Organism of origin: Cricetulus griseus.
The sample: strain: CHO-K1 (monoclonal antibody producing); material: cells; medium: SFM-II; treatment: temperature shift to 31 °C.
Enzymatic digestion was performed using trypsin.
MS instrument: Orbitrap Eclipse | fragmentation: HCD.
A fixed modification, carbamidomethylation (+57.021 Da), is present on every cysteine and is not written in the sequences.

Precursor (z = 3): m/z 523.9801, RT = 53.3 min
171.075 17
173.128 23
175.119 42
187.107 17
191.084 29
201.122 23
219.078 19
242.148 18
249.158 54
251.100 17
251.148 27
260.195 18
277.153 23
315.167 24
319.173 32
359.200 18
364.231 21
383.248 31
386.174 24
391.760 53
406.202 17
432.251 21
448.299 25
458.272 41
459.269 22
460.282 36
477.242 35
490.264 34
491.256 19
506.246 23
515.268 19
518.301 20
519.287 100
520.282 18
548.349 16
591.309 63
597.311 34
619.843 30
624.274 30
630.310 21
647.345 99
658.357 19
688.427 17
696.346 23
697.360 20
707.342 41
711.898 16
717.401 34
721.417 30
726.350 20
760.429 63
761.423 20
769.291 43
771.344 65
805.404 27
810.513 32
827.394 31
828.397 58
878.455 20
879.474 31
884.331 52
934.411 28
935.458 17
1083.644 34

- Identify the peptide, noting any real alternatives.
  #1 KTEKPLILQSLGSR | confident

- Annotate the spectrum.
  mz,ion
519.287,y5
647.345,y6
760.429,y7
175.119,y1
1083.644,y10
319.173,y3
810.513,b7
721.417,y13^2
315.167,y6-H2O^2
432.251,y4
630.310,y6-NH3
518.301,prec-NH3^3
Probably mixed in: LHILASGADVTSANAK, 3+, precursor 523.28. Ions: b2 251.148, b3 364.231, y5 490.264, y6 591.309, y8 805.404